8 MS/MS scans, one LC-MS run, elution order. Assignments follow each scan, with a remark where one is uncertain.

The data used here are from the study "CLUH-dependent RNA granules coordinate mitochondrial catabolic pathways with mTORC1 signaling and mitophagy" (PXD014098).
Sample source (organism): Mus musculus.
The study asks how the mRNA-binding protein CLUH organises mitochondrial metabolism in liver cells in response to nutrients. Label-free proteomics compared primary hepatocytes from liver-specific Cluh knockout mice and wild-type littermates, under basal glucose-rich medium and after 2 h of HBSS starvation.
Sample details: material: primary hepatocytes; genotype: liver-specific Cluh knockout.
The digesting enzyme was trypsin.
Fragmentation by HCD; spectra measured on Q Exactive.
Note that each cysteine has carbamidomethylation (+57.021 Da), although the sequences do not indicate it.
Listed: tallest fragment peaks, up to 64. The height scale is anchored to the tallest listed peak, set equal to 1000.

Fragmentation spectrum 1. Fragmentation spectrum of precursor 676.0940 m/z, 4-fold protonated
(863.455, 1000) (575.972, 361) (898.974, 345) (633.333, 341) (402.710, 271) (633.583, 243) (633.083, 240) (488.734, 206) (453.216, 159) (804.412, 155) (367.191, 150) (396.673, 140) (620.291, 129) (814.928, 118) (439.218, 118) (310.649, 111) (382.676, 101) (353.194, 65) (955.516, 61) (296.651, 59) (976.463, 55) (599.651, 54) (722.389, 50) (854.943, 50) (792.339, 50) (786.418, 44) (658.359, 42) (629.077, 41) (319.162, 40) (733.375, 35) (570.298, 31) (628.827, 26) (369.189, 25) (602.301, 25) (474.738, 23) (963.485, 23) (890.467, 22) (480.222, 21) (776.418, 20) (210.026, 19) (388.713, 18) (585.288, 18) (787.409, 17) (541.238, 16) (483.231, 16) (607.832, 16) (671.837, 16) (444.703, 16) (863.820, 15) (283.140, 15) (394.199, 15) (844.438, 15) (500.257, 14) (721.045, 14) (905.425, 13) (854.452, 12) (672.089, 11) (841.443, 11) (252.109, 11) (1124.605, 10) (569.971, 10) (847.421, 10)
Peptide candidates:
  GDPRDNHLAPGQQTTLRIEGNQGAR [fairly high, 90%]
Precursor error: +1.1 ppm
Peak assignments:
(863.455, 1000)(y16 2+) (575.972, 361)(y16 3+) (898.974, 345)(y17 2+) (633.333, 341)(y23 4+ M+1) (402.710, 271)(?) (633.583, 243)(y23 4+ M+2) (633.083, 240)(y23 4+) (488.734, 206)(b9 2+) (453.216, 159)(b8 2+) (804.412, 155)(?) (367.191, 150)(?) (396.673, 140)(b7 2+) (620.291, 129)(internal-PRDNH) (814.928, 118)(y15 2+) (439.218, 118)(?) (310.649, 111)(?) (382.676, 101)(?) (353.194, 65)(?) (955.516, 61)(y18 2+) (296.651, 59)(?) (976.463, 55)(b9) (599.651, 54)(y17 3+) (722.389, 50)(y13 2+) (854.943, 50)(y16-NH3 2+) (792.339, 50)(b7) (786.418, 44)(y14 2+) (658.359, 42)(y12 2+) (629.077, 41)(?) (319.162, 40)(?) (733.375, 35)(internal-PRDNHL) (570.298, 31)(?) (628.827, 26)(?) (369.189, 25)(internal-DPR) (602.301, 25)(y6) (474.738, 23)(?) (963.485, 23)(?) (890.467, 22)(y17-NH3 2+) (480.222, 21)(b9-NH3 2+) (776.418, 20)(?) (210.026, 19)(?) (388.713, 18)(?) (585.288, 18)(?) (787.409, 17)(?) (541.238, 16)(b5) (483.231, 16)(internal-PRDN) (607.832, 16)(y11 2+) (671.837, 16)(prec-NH3 4+) (444.703, 16)(b8-NH3 2+) (863.820, 15)(?) (283.140, 15)(internal-PGQ) (394.199, 15)(?) (844.438, 15)(?) (500.257, 14)(?) (721.045, 14)(y20 3+) (905.425, 13)(b8) (854.452, 12)(y16-H2O 2+) (672.089, 11)(prec-NH3 4+ M+1) (841.443, 11)(?) (252.109, 11)(internal-NH) (1124.605, 10)(?) (569.971, 10)(?) (847.421, 10)(?)

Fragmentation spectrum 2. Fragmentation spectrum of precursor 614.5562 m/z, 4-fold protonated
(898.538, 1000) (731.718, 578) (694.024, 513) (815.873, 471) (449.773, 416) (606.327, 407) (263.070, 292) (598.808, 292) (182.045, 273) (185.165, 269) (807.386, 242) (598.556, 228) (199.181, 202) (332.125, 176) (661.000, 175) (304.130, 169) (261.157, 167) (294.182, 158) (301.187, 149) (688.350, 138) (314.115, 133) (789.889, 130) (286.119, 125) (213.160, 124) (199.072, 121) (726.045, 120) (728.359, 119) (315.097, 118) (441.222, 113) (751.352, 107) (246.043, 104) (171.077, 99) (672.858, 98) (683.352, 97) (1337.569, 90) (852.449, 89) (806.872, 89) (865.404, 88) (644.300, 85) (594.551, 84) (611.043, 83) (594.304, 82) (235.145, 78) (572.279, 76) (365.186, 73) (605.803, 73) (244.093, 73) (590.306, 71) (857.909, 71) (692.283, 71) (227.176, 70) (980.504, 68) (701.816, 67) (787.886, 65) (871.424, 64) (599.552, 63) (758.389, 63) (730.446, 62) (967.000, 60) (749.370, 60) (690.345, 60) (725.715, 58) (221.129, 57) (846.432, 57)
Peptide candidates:
  DM[+15.9949]IVMRDSFGIRHPSGHLENK [fairly high, 90%]
Precursor error: +2.5 ppm
Peak assignments:
(898.538, 1000)(?) (731.718, 578)(y19 3+) (694.024, 513)(y18 3+) (815.873, 471)(?) (449.773, 416)(?) (606.327, 407)(?) (263.070, 292)(b2) (598.808, 292)(prec-CH4SO 4+ M+1) (182.045, 273)(?) (185.165, 269)(?) (807.386, 242)(?) (598.556, 228)(prec-CH4SO 4+) (199.181, 202)(?) (332.125, 176)(?) (661.000, 175)(y17 3+) (304.130, 169)(?) (261.157, 167)(y2) (294.182, 158)(?) (301.187, 149)(?) (688.350, 138)(?) (314.115, 133)(?) (789.889, 130)(?) (286.119, 125)(?) (213.160, 124)(?) (199.072, 121)(b2-CH4SO) (726.045, 120)(?) (728.359, 119)(?) (315.097, 118)(?) (441.222, 113)(?) (751.352, 107)(?) (246.043, 104)(?) (171.077, 99)(?) (672.858, 98)(y12 2+) (683.352, 97)(?) (1337.569, 90)(?) (852.449, 89)(?) (806.872, 89)(?) (865.404, 88)(?) (644.300, 85)(?) (594.551, 84)(?) (611.043, 83)(?) (594.304, 82)(?) (235.145, 78)(?) (572.279, 76)(?) (365.186, 73)(?) (605.803, 73)(?) (244.093, 73)(?) (590.306, 71)(?) (857.909, 71)(?) (692.283, 71)(?) (227.176, 70)(?) (980.504, 68)(?) (701.816, 67)(?) (787.886, 65)(b13 2+) (871.424, 64)(b15-NH3 2+) (599.552, 63)(?) (758.389, 63)(?) (730.446, 62)(?) (967.000, 60)(?) (749.370, 60)(?) (690.345, 60)(?) (725.715, 58)(?) (221.129, 57)(?) (846.432, 57)(?)

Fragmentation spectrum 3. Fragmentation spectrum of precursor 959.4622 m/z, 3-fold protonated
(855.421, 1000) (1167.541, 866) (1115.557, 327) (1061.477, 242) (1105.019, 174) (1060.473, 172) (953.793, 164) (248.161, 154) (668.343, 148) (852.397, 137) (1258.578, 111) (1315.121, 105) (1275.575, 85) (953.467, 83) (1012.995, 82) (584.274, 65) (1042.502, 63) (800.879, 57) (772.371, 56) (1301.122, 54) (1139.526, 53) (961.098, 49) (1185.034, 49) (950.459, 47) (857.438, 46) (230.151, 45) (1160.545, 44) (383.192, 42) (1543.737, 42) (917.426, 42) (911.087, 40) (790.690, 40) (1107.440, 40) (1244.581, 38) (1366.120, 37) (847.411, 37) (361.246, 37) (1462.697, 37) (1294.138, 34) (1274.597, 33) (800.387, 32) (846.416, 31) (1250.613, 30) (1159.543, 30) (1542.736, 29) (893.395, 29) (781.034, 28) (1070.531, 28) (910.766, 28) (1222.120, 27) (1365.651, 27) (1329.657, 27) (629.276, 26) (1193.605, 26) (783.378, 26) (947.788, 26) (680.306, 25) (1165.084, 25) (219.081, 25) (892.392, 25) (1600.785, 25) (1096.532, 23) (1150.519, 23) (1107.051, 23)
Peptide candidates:
  SVREHQDSLDPNSPRDFIDCFLTK [fairly high, 90%]
Precursor error: +3.1 ppm
Peak assignments:
(855.421, 1000)(y14 2+) (1167.541, 866)(b10) (1115.557, 327)(?) (1061.477, 242)(?) (1105.019, 174)(b19 2+) (1060.473, 172)(?) (953.793, 164)(prec-NH3 3+) (248.161, 154)(y2) (668.343, 148)(y5) (852.397, 137)(b7) (1258.578, 111)(b21 2+) (1315.121, 105)(b22 2+) (1275.575, 85)(?) (953.467, 83)(prec-H2O 3+) (1012.995, 82)(y17 2+) (584.274, 65)(b10 2+) (1042.502, 63)(?) (800.879, 57)(?) (772.371, 56)(?) (1301.122, 54)(?) (1139.526, 53)(?) (961.098, 49)(?) (1185.034, 49)(b20 2+) (950.459, 47)(?) (857.438, 46)(?) (230.151, 45)(y2-H2O) (1160.545, 44)(?) (383.192, 42)(?) (1543.737, 42)(?) (917.426, 42)(b16 2+) (911.087, 40)(?) (790.690, 40)(?) (1107.440, 40)(?) (1244.581, 38)(?) (1366.120, 37)(?) (847.411, 37)(?) (361.246, 37)(y3) (1462.697, 37)(?) (1294.138, 34)(?) (1274.597, 33)(?) (800.387, 32)(?) (846.416, 31)(y14-H2O 2+) (1250.613, 30)(?) (1159.543, 30)(?) (1542.736, 29)(?) (893.395, 29)(?) (781.034, 28)(?) (1070.531, 28)(?) (910.766, 28)(?) (1222.120, 27)(?) (1365.651, 27)(b23 2+) (1329.657, 27)(?) (629.276, 26)(?) (1193.605, 26)(?) (783.378, 26)(y6) (947.788, 26)(?) (680.306, 25)(?) (1165.084, 25)(?) (219.081, 25)(?) (892.392, 25)(?) (1600.785, 25)(?) (1096.532, 23)(?) (1150.519, 23)(b10-NH3) (1107.051, 23)(?)

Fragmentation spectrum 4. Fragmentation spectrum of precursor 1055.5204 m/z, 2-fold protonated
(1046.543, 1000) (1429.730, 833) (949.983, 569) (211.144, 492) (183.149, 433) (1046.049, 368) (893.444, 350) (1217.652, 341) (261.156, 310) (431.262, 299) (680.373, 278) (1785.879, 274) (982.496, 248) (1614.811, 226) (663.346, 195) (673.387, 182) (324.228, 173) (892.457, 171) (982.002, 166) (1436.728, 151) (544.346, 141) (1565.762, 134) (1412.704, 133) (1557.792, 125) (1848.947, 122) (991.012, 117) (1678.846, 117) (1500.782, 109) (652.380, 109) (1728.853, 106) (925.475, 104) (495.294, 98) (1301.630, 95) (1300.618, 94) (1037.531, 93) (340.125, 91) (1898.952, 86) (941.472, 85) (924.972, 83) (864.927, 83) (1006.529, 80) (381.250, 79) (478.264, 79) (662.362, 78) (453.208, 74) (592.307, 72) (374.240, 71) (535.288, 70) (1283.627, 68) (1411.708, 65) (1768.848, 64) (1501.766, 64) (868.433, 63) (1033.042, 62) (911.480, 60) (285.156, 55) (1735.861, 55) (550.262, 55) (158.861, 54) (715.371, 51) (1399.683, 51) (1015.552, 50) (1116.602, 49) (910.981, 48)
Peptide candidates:
  GVYFMLVTLQSQEDNTHK [low, 60%]
Peak assignments:
(1046.543, 1000)(?) (1429.730, 833)(?) (949.983, 569)(?) (211.144, 492)(?) (183.149, 433)(?) (1046.049, 368)(?) (893.444, 350)(b8-H2O) (1217.652, 341)(?) (261.156, 310)(?) (431.262, 299)(?) (680.373, 278)(?) (1785.879, 274)(?) (982.496, 248)(?) (1614.811, 226)(?) (663.346, 195)(?) (673.387, 182)(?) (324.228, 173)(?) (892.457, 171)(?) (982.002, 166)(?) (1436.728, 151)(?) (544.346, 141)(?) (1565.762, 134)(?) (1412.704, 133)(?) (1557.792, 125)(?) (1848.947, 122)(?) (991.012, 117)(?) (1678.846, 117)(?) (1500.782, 109)(?) (652.380, 109)(?) (1728.853, 106)(?) (925.475, 104)(?) (495.294, 98)(?) (1301.630, 95)(y11 M+1) (1300.618, 94)(y11) (1037.531, 93)(?) (340.125, 91)(?) (1898.952, 86)(?) (941.472, 85)(?) (924.972, 83)(?) (864.927, 83)(?) (1006.529, 80)(b9-H2O) (381.250, 79)(?) (478.264, 79)(?) (662.362, 78)(?) (453.208, 74)(?) (592.307, 72)(?) (374.240, 71)(?) (535.288, 70)(?) (1283.627, 68)(?) (1411.708, 65)(?) (1768.848, 64)(?) (1501.766, 64)(?) (868.433, 63)(?) (1033.042, 62)(?) (911.480, 60)(b8) (285.156, 55)(?) (1735.861, 55)(?) (550.262, 55)(?) (158.861, 54)(?) (715.371, 51)(?) (1399.683, 51)(y12) (1015.552, 50)(?) (1116.602, 49)(?) (910.981, 48)(?)

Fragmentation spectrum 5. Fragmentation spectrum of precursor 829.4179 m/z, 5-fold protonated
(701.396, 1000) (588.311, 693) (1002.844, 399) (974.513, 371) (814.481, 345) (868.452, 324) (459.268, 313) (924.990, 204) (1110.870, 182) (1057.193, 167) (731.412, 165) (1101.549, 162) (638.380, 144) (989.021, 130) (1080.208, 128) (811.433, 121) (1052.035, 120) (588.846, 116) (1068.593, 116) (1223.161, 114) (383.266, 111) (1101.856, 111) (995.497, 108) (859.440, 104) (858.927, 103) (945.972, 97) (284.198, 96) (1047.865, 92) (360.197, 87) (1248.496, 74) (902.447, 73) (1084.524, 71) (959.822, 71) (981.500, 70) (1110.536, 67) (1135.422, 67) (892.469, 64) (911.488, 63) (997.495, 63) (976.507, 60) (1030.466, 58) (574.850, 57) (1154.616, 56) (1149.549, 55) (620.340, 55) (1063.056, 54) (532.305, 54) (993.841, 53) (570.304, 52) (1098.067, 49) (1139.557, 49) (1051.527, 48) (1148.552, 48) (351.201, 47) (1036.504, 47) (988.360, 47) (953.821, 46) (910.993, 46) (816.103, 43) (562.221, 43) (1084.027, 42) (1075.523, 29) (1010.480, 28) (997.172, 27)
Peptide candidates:
  TSVNVVRHLGIVGECNIQFALHPTSM[+15.9949]EYCIIEVNAR [high, 99%]
Precursor error: +0.8 ppm
Peak assignments:
(701.396, 1000)(y6) (588.311, 693)(y5) (1002.844, 399)(b27 3+) (974.513, 371)(y8) (814.481, 345)(y7) (868.452, 324)(b16 2+) (459.268, 313)(y4) (924.990, 204)(b17 2+) (1110.870, 182)(b29 3+ M+1) (1057.193, 167)(b28 3+) (731.412, 165)(b14 2+) (1101.549, 162)(?) (638.380, 144)(b12 2+) (989.021, 130)(b18 2+) (1080.208, 128)(?) (811.433, 121)(b15 2+) (1052.035, 120)(?) (588.846, 116)(b11 2+) (1068.593, 116)(?) (1223.161, 114)(b22 2+) (383.266, 111)(internal-LGIV) (1101.856, 111)(?) (995.497, 108)(?) (859.440, 104)(b16-H2O 2+) (858.927, 103)(?) (945.972, 97)(?) (284.198, 96)(internal-LGI) (1047.865, 92)(?) (360.197, 87)(y3) (1248.496, 74)(?) (902.447, 73)(?) (1084.524, 71)(y18 2+ M+1) (959.822, 71)(b26 3+) (981.500, 70)(?) (1110.536, 67)(b29 3+) (1135.422, 67)(?) (892.469, 64)(?) (911.488, 63)(?) (997.495, 63)(?) (976.507, 60)(?) (1030.466, 58)(?) (574.850, 57)(?) (1154.616, 56)(b21 2+) (1149.549, 55)(?) (620.340, 55)(?) (1063.056, 54)(?) (532.305, 54)(b10 2+) (993.841, 53)(?) (570.304, 52)(y5-H2O) (1098.067, 49)(b20 2+) (1139.557, 49)(?) (1051.527, 48)(?) (1148.552, 48)(?) (351.201, 47)(y6 2+) (1036.504, 47)(?) (988.360, 47)(?) (953.821, 46)(?) (910.993, 46)(?) (816.103, 43)(?) (562.221, 43)(internal-PTSM[+15.9949]E) (1084.027, 42)(y18 2+) (1075.523, 29)(?) (1010.480, 28)(y17 2+) (997.172, 27)(?)

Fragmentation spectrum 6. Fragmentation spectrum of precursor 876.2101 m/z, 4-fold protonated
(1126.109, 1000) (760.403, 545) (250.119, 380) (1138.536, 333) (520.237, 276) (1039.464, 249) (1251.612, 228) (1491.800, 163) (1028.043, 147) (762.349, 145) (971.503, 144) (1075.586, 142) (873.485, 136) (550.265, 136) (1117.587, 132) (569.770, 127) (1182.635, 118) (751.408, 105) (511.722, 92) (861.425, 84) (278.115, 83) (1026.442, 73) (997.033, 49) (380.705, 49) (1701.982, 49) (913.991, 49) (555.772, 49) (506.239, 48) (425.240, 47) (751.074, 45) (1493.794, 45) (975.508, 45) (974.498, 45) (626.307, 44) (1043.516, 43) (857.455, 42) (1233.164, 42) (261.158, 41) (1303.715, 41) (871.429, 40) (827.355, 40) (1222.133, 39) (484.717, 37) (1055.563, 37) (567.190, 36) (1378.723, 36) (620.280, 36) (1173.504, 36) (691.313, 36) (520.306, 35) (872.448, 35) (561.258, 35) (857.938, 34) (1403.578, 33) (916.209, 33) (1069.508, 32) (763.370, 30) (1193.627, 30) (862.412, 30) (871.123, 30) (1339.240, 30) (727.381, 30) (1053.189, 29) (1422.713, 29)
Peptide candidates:
  NYPEGHQAAAVLPVLDLAQRQNGWLPISAMNK [fairly high, 90%]
Precursor error: +3.6 ppm
Peak assignments:
(1126.109, 1000)(y20 2+) (760.403, 545)(y7) (250.119, 380)(a2) (1138.536, 333)(b11) (520.237, 276)(b10 2+) (1039.464, 249)(b10) (1251.612, 228)(b12) (1491.800, 163)(?) (1028.043, 147)(y18 2+) (762.349, 145)(?) (971.503, 144)(y17 2+) (1075.586, 142)(y30 3+) (873.485, 136)(y8) (550.265, 136)(y5) (1117.587, 132)(y20-NH3 2+) (569.770, 127)(b11 2+) (1182.635, 118)(y21 2+) (751.408, 105)(y20 3+ M+1) (511.722, 92)(b10-NH3 2+) (861.425, 84)(?) (278.115, 83)(b2) (1026.442, 73)(?) (997.033, 49)(?) (380.705, 49)(y7 2+) (1701.982, 49)(?) (913.991, 49)(y16 2+) (555.772, 49)(?) (506.239, 48)(?) (425.240, 47)(internal-PVLD) (751.074, 45)(y20 3+) (1493.794, 45)(?) (975.508, 45)(?) (974.498, 45)(?) (626.307, 44)(b12 2+) (1043.516, 43)(?) (857.455, 42)(y15 2+) (1233.164, 42)(?) (261.158, 41)(y2) (1303.715, 41)(?) (871.429, 40)(?) (827.355, 40)(?) (1222.133, 39)(b23 2+) (484.717, 37)(b9 2+) (1055.563, 37)(?) (567.190, 36)(?) (1378.723, 36)(?) (620.280, 36)(internal-PEGHQA) (1173.504, 36)(?) (691.313, 36)(?) (520.306, 35)(?) (872.448, 35)(?) (561.258, 35)(b11-NH3 2+) (857.938, 34)(?) (1403.578, 33)(?) (916.209, 33)(?) (1069.508, 32)(?) (763.370, 30)(?) (1193.627, 30)(b22 2+) (862.412, 30)(?) (871.123, 30)(?) (1339.240, 30)(?) (727.381, 30)(?) (1053.189, 29)(?) (1422.713, 29)(?)

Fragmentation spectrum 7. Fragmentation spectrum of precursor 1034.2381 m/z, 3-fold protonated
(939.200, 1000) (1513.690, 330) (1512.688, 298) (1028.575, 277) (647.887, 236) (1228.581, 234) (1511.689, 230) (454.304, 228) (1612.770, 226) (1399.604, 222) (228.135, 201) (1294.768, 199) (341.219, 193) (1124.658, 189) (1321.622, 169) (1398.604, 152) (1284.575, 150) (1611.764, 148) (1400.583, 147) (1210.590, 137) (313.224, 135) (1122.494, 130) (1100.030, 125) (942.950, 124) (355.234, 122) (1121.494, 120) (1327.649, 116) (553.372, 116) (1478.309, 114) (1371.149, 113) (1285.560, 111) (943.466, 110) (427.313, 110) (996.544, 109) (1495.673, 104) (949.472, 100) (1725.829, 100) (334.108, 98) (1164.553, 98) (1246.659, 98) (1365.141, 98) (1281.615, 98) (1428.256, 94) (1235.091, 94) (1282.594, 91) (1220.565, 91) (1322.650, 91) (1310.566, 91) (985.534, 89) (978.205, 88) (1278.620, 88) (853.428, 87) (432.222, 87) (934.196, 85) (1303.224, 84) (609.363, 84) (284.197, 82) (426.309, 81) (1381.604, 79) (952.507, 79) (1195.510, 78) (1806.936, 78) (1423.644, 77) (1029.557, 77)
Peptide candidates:
  LGDPLLEDTRMGPLINAPHLERVLGFVK [low, 60%]
Peak assignments:
(939.200, 1000)(y25 3+) (1513.690, 330)(?) (1512.688, 298)(?) (1028.575, 277)(prec-NH3 3+) (647.887, 236)(y11 2+) (1228.581, 234)(?) (1511.689, 230)(?) (454.304, 228)(?) (1612.770, 226)(?) (1399.604, 222)(?) (228.135, 201)(?) (1294.768, 199)(y11) (341.219, 193)(?) (1124.658, 189)(y20 2+) (1321.622, 169)(?) (1398.604, 152)(?) (1284.575, 150)(?) (1611.764, 148)(?) (1400.583, 147)(?) (1210.590, 137)(?) (313.224, 135)(?) (1122.494, 130)(?) (1100.030, 125)(?) (942.950, 124)(?) (355.234, 122)(?) (1121.494, 120)(?) (1327.649, 116)(?) (553.372, 116)(?) (1478.309, 114)(?) (1371.149, 113)(?) (1285.560, 111)(?) (943.466, 110)(?) (427.313, 110)(?) (996.544, 109)(y27 3+) (1495.673, 104)(?) (949.472, 100)(?) (1725.829, 100)(?) (334.108, 98)(?) (1164.553, 98)(?) (1246.659, 98)(y22 2+) (1365.141, 98)(?) (1281.615, 98)(b12-NH3) (1428.256, 94)(b26 2+) (1235.091, 94)(?) (1282.594, 91)(?) (1220.565, 91)(?) (1322.650, 91)(?) (1310.566, 91)(?) (985.534, 89)(?) (978.205, 88)(?) (1278.620, 88)(?) (853.428, 87)(b8) (432.222, 87)(?) (934.196, 85)(?) (1303.224, 84)(y23 2+) (609.363, 84)(b6) (284.197, 82)(?) (426.309, 81)(?) (1381.604, 79)(?) (952.507, 79)(b18 2+) (1195.510, 78)(?) (1806.936, 78)(b17) (1423.644, 77)(?) (1029.557, 77)(?)

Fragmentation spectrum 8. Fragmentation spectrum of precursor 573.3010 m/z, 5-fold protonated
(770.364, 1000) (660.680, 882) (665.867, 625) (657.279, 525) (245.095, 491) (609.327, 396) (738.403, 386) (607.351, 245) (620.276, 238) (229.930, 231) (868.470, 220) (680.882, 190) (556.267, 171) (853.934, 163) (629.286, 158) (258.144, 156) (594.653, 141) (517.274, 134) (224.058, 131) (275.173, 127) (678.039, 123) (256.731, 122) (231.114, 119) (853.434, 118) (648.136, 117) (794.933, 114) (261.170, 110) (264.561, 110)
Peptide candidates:
  HEFGWIIPM[+15.9949]FLDFPLSERKLDQK [fairly high, 90%]
Precursor error: +3.9 ppm
Peak assignments:
(770.364, 1000)(b6) (660.680, 882)(y16 3+) (665.867, 625)(?) (657.279, 525)(b5) (245.095, 491)(internal-PM[+15.9949]) (609.327, 396)(?) (738.403, 386)(y12 2+) (607.351, 245)(y10 2+) (620.276, 238)(internal-PM[+15.9949]FLD) (229.930, 231)(?) (868.470, 220)(y14 2+) (680.882, 190)(y11 2+) (556.267, 171)(?) (853.934, 163)(?) (629.286, 158)(a5) (258.144, 156)(y2-NH3) (594.653, 141)(?) (517.274, 134)(?) (224.058, 131)(?) (275.173, 127)(y2) (678.039, 123)(?) (256.731, 122)(?) (231.114, 119)(?) (853.434, 118)(?) (648.136, 117)(?) (794.933, 114)(y13 2+) (261.170, 110)(?) (264.561, 110)(?)